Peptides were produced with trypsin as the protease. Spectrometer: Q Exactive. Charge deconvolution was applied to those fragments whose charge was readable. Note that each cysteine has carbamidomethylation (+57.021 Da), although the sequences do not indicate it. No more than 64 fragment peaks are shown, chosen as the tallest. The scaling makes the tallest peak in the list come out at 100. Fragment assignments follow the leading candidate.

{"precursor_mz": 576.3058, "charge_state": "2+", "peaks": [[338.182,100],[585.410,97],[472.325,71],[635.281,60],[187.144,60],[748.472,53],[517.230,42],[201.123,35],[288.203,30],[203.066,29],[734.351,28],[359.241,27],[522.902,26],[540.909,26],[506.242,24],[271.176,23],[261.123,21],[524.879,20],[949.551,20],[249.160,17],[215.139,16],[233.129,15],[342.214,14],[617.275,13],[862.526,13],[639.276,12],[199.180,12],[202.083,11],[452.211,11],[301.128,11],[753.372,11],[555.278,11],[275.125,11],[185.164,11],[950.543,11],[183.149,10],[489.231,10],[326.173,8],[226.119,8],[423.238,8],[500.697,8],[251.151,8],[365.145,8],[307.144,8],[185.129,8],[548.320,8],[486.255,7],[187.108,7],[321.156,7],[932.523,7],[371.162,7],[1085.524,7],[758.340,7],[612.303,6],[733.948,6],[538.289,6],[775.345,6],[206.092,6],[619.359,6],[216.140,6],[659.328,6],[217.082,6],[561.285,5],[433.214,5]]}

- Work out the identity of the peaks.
  288.20	y2
359.24	y3
472.33	y4
585.41	y5
748.47	y6
862.53	y7
949.55	y8
203.07	b2
271.18	y2-NH3
342.21	y3-NH3
932.52	y8-NH3
365.15	int. SNY

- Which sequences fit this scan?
  1. SDSNYIIAIR (99%)

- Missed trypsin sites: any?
  Count: 0.

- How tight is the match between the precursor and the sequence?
  Compared with the calculated m/z (576.3064), the error amounts to -1.0 ppm.